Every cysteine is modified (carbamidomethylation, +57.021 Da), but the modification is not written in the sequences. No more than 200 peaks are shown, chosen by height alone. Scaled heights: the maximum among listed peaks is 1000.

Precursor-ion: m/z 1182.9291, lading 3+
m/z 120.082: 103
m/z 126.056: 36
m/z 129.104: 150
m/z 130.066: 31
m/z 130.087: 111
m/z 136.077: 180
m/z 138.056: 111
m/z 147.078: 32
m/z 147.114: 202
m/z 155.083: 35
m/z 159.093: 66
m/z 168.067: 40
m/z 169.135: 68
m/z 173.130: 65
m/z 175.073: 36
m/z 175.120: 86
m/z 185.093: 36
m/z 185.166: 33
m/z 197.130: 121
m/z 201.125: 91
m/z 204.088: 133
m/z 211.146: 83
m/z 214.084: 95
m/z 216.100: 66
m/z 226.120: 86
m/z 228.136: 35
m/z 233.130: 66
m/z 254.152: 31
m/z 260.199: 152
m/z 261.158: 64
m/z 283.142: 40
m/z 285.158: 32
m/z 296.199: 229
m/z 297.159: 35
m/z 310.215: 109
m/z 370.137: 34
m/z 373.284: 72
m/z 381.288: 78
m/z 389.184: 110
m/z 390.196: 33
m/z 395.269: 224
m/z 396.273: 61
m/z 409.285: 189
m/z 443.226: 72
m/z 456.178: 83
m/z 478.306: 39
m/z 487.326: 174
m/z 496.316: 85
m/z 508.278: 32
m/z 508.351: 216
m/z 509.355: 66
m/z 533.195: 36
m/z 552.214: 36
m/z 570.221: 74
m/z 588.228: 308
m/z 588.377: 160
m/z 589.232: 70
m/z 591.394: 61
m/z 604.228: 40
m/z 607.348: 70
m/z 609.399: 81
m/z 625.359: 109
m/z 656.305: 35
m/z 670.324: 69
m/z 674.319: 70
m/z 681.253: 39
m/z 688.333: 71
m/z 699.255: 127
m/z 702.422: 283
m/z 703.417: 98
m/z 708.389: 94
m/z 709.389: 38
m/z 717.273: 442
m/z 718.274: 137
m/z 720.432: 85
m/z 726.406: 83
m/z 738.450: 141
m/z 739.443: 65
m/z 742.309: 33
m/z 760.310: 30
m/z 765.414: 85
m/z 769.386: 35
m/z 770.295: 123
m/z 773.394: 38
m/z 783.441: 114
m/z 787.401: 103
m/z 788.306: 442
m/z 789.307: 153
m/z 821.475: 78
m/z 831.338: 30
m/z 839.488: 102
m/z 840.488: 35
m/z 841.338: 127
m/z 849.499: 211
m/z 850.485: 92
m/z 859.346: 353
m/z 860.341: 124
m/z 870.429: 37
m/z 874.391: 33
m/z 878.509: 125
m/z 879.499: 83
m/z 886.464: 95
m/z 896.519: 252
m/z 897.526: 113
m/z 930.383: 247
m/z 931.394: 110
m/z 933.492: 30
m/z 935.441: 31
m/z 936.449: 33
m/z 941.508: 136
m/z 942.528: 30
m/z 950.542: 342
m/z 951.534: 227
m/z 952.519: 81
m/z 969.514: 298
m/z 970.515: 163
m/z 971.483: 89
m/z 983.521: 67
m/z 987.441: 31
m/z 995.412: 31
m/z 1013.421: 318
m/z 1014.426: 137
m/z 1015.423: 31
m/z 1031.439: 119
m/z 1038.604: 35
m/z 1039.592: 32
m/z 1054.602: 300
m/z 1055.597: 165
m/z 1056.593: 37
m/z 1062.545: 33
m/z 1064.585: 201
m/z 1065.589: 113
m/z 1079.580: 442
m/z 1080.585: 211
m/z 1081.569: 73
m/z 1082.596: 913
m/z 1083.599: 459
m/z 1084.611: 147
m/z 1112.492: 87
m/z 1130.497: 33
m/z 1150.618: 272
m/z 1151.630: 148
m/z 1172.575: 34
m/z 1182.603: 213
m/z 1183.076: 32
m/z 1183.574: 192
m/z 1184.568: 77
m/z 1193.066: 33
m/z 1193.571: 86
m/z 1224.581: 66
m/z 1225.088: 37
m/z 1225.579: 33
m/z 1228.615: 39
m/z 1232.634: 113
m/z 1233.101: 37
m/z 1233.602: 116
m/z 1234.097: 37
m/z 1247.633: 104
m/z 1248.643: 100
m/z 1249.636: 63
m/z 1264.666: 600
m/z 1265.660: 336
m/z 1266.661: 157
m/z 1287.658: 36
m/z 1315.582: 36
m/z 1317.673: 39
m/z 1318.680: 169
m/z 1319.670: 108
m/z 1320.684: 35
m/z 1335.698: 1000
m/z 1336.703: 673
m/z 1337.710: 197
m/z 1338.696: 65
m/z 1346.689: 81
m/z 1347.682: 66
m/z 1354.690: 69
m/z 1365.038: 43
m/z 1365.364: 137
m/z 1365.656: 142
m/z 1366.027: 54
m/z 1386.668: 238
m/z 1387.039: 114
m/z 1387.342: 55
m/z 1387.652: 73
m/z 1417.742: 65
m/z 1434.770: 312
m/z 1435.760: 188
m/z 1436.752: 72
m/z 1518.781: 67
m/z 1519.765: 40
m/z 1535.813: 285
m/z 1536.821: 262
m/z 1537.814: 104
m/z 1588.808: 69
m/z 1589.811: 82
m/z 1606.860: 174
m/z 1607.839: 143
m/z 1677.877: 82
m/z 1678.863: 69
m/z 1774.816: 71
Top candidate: IPVVVTETGWPSSGGSDEAAATVANAETFNTNLIK
Probability correct: 0.99
Modified residues: none; Calculated monoisotopic mass: 3545.7526 Da; Matched intensity: 55%; Cleavages seen: 25 of 34; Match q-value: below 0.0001; Protein: Glucan endo-1,3-beta-glucosidase 4 (At3g13560, Q94CD8); Protein positions: 260-294; Taxon: Arabidopsis thaliana; Neutral mass: 3545.765 Da; Stretches of unproven order: I1-P2, P11-A19
Assignments: y1 (147.114); y2 (260.199); y3 (373.284); y4 (487.326); y5 (588.377); y6 (702.422); y7 (849.499); y8 (950.542); y9 (1079.580); y10 (1150.618); y11 (1264.666); y12 (1335.698); y13 (1434.770); y14 (1535.813); y15 (1606.860); y16 (1677.877); y25^2 (1233.101); b2 (211.146); b3 (310.215); b4 (409.285); b5 (508.351); b6 (609.399); b7 (738.450); b8 (839.488); b9 (896.519); b10 (1082.596); y1-H2O (129.104); y1-NH3 (130.087); y9-NH3 (1062.545); y11-NH3 (1247.633); y12-H2O (1317.673); y12-NH3 (1318.680); y13-NH3 (1417.742); y14-NH3 (1518.781); y15-NH3 (1589.811); y25-NH3^2 (1224.581); b6-H2O (591.394); b7-H2O (720.432); b8-H2O (821.475); b9-H2O (878.509); b10-H2O (1064.585); a4 (381.288); a10 (1054.602); int SS-CO (147.078); int PV-CO (169.135); int VT-CO (173.130); int SS (175.073); int PS (185.093); int PV (197.130); int VT (201.125); int NT (216.100); int NL (228.136); int VAN (285.158); int PVV (296.199); int PVVV (395.269); int NTNL (443.226); int PVVVT (496.316); int PVVVTE (625.359); immonium F (120.082); immonium W (159.093); int PVVV isotope (396.273); b5 isotope (509.355); b8 isotope (840.488); b9 isotope (897.526); a10 isotope (1055.597); a10 2nd isotope (1056.593); b10-H2O isotope (1065.589); y9 isotope (1080.585); b10 isotope (1083.599); b10 2nd isotope (1084.611); y10 isotope (1151.630); y25-NH3^2 isotope (1225.088); y25-NH3^2 2nd isotope (1225.579); y11-NH3 isotope (1248.643); y11-NH3 2nd isotope (1249.636); y11 isotope (1265.660); y11 2nd isotope (1266.661); y12 isotope (1336.703); y12 2nd isotope (1337.710); y14 isotope (1536.821); y14 2nd isotope (1537.814)

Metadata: The sample was obtained from Arabidopsis thaliana. Experimental condition: strain: Col-0; genotype: wild type; material: seedlings (cotyledons); treatment: lincomycin; time: 6 days after sowing; extract: soluble protein fraction. The proteins were cleaved with trypsin. The peptides were measured on Q Exactive.